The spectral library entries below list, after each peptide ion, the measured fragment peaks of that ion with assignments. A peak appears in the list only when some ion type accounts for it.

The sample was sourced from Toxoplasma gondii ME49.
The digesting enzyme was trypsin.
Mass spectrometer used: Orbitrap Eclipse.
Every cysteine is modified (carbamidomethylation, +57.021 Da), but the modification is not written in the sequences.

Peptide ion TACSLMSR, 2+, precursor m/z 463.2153
86.096, 26% immonium L/I;
133.043, 27% immonium C(cam);
145.097, 68% a2;
173.092, 22% b2;
175.119, 23% y1;
248.069, 5% int(CS);
262.151, 11% y2;
343.141, 6% int(CSL-H2O);
361.153, 8% int(CSL);
376.161, 5% y3-NH3;
393.192, 18% y3;
506.276, 23% y4;
593.308, 54% y5;
735.320, 6% y6-H2O;
753.338, 100% y6;
824.374, 17% y7
Reliability: 0.99